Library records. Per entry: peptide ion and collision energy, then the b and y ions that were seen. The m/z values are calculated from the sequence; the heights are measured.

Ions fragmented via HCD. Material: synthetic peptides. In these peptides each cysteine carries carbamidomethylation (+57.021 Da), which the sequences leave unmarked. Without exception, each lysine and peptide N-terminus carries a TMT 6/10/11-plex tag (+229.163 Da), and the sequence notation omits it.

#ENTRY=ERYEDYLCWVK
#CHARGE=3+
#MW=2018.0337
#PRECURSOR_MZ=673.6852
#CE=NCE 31
|m/z|Height|label|
|---:|---:|---:|
|258.161|3|b2²⁺|
|331.215|10|y3²⁺|
|359.213|6|b1|
|376.276|56|y1|
|404.214|7|b4²⁺|
|411.231|6|y4²⁺|
|461.727|100|b5²⁺|
|475.344|47|y2|
|543.259|22|b6²⁺|
|599.801|35|b7²⁺|
|661.423|43|y3|
|679.816|43|b8²⁺|
|772.856|18|b9²⁺|
|807.420|3|b4|
|821.454|40|y4|
|922.447|15|b5|
|934.538|5|y5|
|1085.510|9|b6|
|1097.602|27|y6|
|1198.594|10|b7|
|1212.628|3|y7|
|1358.625|7|b8|
$$$$

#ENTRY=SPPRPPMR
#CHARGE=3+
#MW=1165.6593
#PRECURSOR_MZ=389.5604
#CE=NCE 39
|m/z|Height|label|
|---:|---:|---:|
|175.119|57|y1|
|202.110|2|y3²⁺|
|250.636|12|y4²⁺|
|306.159|4|y2|
|317.202|100|b1|
|334.208|33|b4²⁺|
|377.213|6|y6²⁺|
|382.734|27|b5²⁺|
|403.212|36|y3|
|414.255|5|b2|
|425.739|27|y7²⁺|
|431.261|2|b6²⁺|
|496.781|4|b7²⁺|
|500.265|80|y4|
|753.419|2|y6|
|850.472|1|y7|
$$$$

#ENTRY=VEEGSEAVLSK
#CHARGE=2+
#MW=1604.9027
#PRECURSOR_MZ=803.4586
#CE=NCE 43
|m/z|Height|label|
|---:|---:|---:|
|329.239|67|b1|
|376.276|100|y1|
|458.281|52|b2|
|463.308|76|y2|
|576.392|55|y3|
|587.324|24|b3|
|644.345|28|b4|
|731.377|23|b5|
|860.420|63|b6|
|931.457|64|b7|
|1277.679|13|y10|
$$$$

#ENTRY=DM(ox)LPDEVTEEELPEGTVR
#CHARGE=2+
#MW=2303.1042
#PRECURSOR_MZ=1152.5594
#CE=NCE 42
|m/z|Height|label|
|---:|---:|---:|
|175.119|31|y1|
|274.187|7|y2|
|345.197|100|b1|
|375.235|3|y3|
|432.257|40|y4|
|492.233|21|b2|
|561.299|2|y5|
|605.317|6|b3|
|658.352|16|y6|
|771.436|16|y7|
|817.396|3|b5|
|900.479|6|y8|
|946.439|3|b6|
|1029.521|6|y9|
|1158.564|2|y10|
|1259.611|3|y11|
|1358.680|3|y12|
|1487.722|4|y13|
|1602.749|1|y14|
|1699.802|3|y15|
$$$$

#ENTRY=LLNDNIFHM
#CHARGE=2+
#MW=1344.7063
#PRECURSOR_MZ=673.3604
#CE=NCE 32
|m/z|Height|label|
|---:|---:|---:|
|287.117|82|y2|
|343.254|10|b1|
|434.186|20|y3|
|456.338|9|b2|
|547.270|2|y4|
|570.381|7|b3|
|598.835|18|b8²⁺|
|661.313|6|y5|
|685.408|42|b4|
|799.451|100|b5|
|890.383|1|y7|
|912.535|92|b6|
|1003.467|3|y8|
|1059.604|98|b7|
$$$$

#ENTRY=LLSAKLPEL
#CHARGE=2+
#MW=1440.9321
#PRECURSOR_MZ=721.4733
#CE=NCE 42
|m/z|Height|label|
|---:|---:|---:|
|132.102|1|y1|
|261.145|2|y2|
|343.254|100|b1|
|358.197|22|y3|
|456.338|48|b2|
|471.281|4|y4|
|486.336|96|b5²⁺|
|542.878|39|b6²⁺|
|543.370|68|b3|
|591.405|3|b7²⁺|
|614.407|35|b4|
|655.926|16|b8²⁺|
|828.539|9|y5|
|971.665|8|b5|
|986.608|10|y7|
|1084.749|3|b6|
|1099.692|7|y8|
$$$$

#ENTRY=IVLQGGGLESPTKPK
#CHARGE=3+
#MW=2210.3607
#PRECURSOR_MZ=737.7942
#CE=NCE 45
|m/z|Height|label|
|---:|---:|---:|
|343.254|95|b1|
|376.276|26|y1|
|415.797|3|y3²⁺|
|442.323|77|b2|
|473.328|100|y2|
|514.847|13|y5²⁺|
|555.407|40|b3|
|558.363|8|y6²⁺|
|622.884|2|y7²⁺|
|683.465|20|b4|
|740.487|7|b5|
|797.508|11|b6|
|830.586|5|y3|
|854.530|35|b7|
|931.634|4|y4|
|967.614|6|b8|
|1028.687|13|y5|
|1096.656|9|b9|
|1115.719|6|y6|
|1183.688|7|b10|
|1244.761|2|y7|
$$$$

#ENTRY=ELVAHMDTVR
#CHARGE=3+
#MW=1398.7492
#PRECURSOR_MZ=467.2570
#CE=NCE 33
|m/z|Height|label|
|---:|---:|---:|
|175.119|18|y1|
|274.187|3|y2|
|359.213|15|b1|
|375.235|28|y3|
|379.684|38|y6²⁺|
|390.234|17|b5²⁺|
|415.203|6|y7²⁺|
|472.297|46|b2|
|490.262|42|y4|
|513.268|11|b7²⁺|
|563.792|2|b8²⁺|
|571.365|63|b3|
|621.302|78|y5|
|642.402|100|b4|
|758.361|20|y6|
|779.461|3|b5|
|829.398|10|y7|
|928.467|2|y8|
$$$$

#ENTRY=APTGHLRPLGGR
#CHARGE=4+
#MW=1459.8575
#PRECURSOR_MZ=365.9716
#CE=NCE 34
|m/z|Height|label|
|---:|---:|---:|
|175.119|21|y1|
|232.140|4|y2|
|250.153|6|y5²⁺|
|289.162|15|y3|
|301.207|100|b1|
|302.519|32|y8³⁺|
|321.529|6|b7³⁺|
|328.204|11|y6²⁺|
|347.198|2|b5²⁺|
|384.746|79|y7²⁺|
|387.560|4|y11³⁺|
|402.246|4|y4|
|403.740|2|b6²⁺|
|453.275|34|y8²⁺|
|481.790|55|b7²⁺|
|499.308|38|b3|
|532.310|19|y10²⁺|
|556.329|21|b4|
|580.836|4|y11²⁺|
$$$$

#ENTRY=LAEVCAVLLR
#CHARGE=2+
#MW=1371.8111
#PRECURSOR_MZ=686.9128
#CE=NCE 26
|m/z|Height|label|
|---:|---:|---:|
|175.119|69|y1|
|343.254|89|b1|
|401.287|9|y3|
|414.291|28|b2|
|543.334|60|b3|
|642.402|20|b4|
|731.423|18|y6|
|802.433|9|b5|
|830.492|36|y7|
|873.470|29|b6|
|959.534|33|y8|
|972.539|43|b7|
|1030.571|100|y9|
|1085.623|39|b8|
|1198.707|42|b9|
$$$$

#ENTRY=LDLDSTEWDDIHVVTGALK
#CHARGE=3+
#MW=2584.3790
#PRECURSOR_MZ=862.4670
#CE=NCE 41
|m/z|Height|label|
|---:|---:|---:|
|343.254|30|b1|
|376.276|100|y1|
|458.281|36|b2|
|489.360|29|y2|
|560.397|14|y3|
|571.365|6|b3|
|617.418|23|y4|
|686.392|45|b4|
|718.466|42|y5|
|773.424|15|b5|
|817.534|43|y6|
|874.472|15|b6|
|916.603|17|y7|
|1003.515|45|b7|
|1053.662|5|y8|
|1189.594|5|b8|
|1304.621|8|b9|
|1419.648|44|b10|
|1532.732|10|b11|
$$$$

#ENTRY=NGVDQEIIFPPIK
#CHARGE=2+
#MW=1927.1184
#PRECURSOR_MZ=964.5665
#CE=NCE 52
|m/z|Height|label|
|---:|---:|---:|
|344.213|48|b1|
|376.276|44|y1|
|401.235|56|b2|
|472.313|32|y6²⁺|
|489.360|8|y2|
|500.303|29|b3|
|586.413|32|y3|
|615.330|100|b4|
|683.465|16|y4|
|743.389|41|b5|
|872.431|49|b6|
|985.515|7|b7|
$$$$

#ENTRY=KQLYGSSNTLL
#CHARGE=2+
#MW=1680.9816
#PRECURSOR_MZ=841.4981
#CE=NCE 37
|m/z|Height|label|
|---:|---:|---:|
|132.102|1|y1|
|245.186|4|y2|
|524.831|28|b5²⁺|
|568.347|32|b6²⁺|
|587.428|17|b1|
|611.863|36|b7²⁺|
|668.885|100|b8²⁺|
|715.487|19|b2|
|719.409|17|b9²⁺|
|775.951|2|b10²⁺|
|828.571|12|b3|
|991.634|8|b4|
|1048.656|8|b5|
|1135.688|5|b6|
|1222.720|4|b7|
|1336.763|5|b8|
$$$$